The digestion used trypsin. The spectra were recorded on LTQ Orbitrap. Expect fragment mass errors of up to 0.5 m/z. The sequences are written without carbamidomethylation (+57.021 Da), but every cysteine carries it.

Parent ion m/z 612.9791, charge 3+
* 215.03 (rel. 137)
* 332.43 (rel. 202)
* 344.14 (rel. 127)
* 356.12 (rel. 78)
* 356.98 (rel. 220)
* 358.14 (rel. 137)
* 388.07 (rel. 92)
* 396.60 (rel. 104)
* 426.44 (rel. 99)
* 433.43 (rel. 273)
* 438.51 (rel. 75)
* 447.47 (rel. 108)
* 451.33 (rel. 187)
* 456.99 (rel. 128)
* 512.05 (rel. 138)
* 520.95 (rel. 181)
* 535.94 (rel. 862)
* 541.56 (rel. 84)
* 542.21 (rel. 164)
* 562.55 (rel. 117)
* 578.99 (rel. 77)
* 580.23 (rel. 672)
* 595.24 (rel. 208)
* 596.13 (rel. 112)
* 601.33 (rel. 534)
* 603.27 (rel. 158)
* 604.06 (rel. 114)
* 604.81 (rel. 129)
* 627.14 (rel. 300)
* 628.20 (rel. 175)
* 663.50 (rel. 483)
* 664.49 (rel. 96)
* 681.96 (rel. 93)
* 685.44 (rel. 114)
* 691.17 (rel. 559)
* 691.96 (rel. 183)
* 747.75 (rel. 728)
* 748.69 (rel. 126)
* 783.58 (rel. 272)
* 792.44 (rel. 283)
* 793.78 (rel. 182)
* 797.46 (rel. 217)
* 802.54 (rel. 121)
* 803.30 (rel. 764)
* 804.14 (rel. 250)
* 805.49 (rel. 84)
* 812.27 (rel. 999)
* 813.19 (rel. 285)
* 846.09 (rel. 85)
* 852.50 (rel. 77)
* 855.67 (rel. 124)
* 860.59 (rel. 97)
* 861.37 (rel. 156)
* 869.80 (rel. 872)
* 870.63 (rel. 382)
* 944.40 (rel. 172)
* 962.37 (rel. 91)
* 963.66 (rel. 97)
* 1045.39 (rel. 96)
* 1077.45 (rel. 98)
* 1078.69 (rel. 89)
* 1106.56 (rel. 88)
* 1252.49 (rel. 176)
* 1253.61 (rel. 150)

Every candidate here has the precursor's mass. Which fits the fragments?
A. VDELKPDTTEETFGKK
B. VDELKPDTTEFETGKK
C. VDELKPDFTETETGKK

C, sequence VDELKPDFTETETGKK.

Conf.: 99%
Peak identities:
- 433.43: y4
- 562.55: y5
- 663.50: y6
- 792.44: y7
- 447.47: y8^2
- 520.95: y9^2
- 1252.49: y11
- 627.14: y11^2
- 691.17: y12^2
- 747.75: y13^2
- 812.27: y14^2
- 869.80: y15^2
- 580.23: y15^3
- 215.03: b2
- 344.14: b3
- 797.46: b7
- 944.40: b8
- 846.09: b15^2
- 438.51: y8-H2O^2
- 332.43: y3 or y6^2
- 1253.61: y11 isotope